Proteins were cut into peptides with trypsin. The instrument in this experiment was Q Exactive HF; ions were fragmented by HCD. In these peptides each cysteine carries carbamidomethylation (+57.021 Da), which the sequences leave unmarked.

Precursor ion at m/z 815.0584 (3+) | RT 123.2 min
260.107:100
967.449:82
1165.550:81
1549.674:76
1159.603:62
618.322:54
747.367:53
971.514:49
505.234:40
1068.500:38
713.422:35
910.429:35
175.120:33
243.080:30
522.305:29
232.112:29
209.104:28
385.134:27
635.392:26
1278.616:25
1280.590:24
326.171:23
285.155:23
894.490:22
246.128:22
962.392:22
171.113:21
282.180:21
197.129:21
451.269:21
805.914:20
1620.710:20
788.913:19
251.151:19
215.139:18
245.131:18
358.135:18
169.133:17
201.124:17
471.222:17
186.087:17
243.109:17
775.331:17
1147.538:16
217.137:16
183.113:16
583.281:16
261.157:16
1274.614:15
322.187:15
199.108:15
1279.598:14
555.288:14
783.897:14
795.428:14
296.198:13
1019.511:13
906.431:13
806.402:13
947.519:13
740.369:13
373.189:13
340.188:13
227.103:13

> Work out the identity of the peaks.
175.120  y1 +R
505.234  y4 +SNE
618.322  y5 +L
747.367  y6 +E
910.429  y7 +Y
967.449  y8 +G
1068.500  y9 +T
1165.550  y10 +P
583.281  y10(2+)
1280.590  y11 +D
1549.674  y14 +PGD
1620.710  y15 +A
260.107  b2 +VC
373.189  b3 +I
894.490  b8
1278.616  b12
1147.538  y10-H2O
232.112  a2
171.113  internal PT-CO
183.113  internal IS-H2O
199.108  internal PT
201.124  internal IS
209.104  internal HA
251.151  internal LH
322.187  internal LHA
385.134  internal PGDD
451.269  internal SILH

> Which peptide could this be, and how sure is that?
VCISILHAPGDDPTGYELSNER
Reliability: firm

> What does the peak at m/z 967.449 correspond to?
Ion: y8. m/z: 967.449. Corresponds to the last 8 residues (GYELSNER), charge 1+.

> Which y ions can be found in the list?
y1, y4, y5, y6, y7, y8, y9, y10, y11, y14 and y15.